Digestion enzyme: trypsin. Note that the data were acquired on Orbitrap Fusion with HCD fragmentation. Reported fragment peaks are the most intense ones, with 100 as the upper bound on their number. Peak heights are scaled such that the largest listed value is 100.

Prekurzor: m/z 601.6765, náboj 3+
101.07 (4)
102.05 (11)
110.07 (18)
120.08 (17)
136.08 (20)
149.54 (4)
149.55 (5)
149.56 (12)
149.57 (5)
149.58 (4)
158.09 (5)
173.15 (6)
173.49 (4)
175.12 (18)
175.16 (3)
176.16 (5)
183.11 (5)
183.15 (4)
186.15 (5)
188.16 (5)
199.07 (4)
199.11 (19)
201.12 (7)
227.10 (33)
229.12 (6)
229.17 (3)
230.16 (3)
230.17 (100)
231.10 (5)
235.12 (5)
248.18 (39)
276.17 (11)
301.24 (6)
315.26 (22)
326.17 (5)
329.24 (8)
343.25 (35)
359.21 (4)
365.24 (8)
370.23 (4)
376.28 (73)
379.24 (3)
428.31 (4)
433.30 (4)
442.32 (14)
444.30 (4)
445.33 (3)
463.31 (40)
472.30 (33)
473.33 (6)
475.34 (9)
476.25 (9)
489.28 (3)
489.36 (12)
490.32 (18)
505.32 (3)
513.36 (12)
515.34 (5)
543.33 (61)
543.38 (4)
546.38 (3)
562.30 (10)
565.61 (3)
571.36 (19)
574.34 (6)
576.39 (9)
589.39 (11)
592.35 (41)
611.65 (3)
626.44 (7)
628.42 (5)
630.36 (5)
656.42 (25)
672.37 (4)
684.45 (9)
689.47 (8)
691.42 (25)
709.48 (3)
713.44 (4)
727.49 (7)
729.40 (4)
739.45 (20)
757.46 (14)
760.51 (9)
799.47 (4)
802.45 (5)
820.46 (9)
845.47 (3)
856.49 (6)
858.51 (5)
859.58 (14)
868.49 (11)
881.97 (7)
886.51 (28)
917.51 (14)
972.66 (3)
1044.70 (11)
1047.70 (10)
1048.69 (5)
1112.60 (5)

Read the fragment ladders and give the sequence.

With m/z 601.6765 and charge 3+, the precursor has a neutral mass of 1802.008 Da.

Beginning at water plus a proton (19.018), read the y ions from the C-terminus:
y1 376.28: +357.26 = K(+229.16)
y2 463.31: +87.03 = S
y3 592.35: +129.04 = E
y4 691.42: +99.07 = V
y5 820.46: +129.04 = E
y6 917.51: +97.05 = P
Delta (MH+ - last y): 885.50 = a stretch of undetermined residues

b series, read from the N-terminus, starting from a proton (1.007):
b1 343.25: +342.24 = L/I with the terminal +229.16
b2 472.30: +129.05 = E
b3 543.33: +71.03 = A
b4 656.42: +113.09 = L/I
b5 757.46: +101.04 = T
b6 886.51: +129.05 = E
b8 1112.60: +226.09 = maybe E + P; order not shown

The peptide assignment is [+229.1629]-LEAITEPEVESK[+229.1629], for which the calculated mass is 1802.008 Da. Telling L from I takes more than these masses.

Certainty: 99%
Ions assigned: 376.28 y1 +K[+229.1629]; 463.31 y2 +S; 592.35 y3 +E; 691.42 y4 +V; 820.46 y5 +E; 917.51 y6 +P; 343.25 b1 +[+229.1629]-L; 472.30 b2 +E; 543.33 b3 +A; 656.42 b4 +I; 757.46 b5 +T; 886.51 b6 +E; 1112.60 b8 +PE; 574.34 y3-H2O; 802.45 y5-H2O; 739.45 b5-H2O; 868.49 b6-H2O; 315.26 a1; 444.30 a2; 515.34 a3; 628.42 a4; 858.51 a6; 326.17 int(PEV); 102.05 imm(E); 230.17 whole tag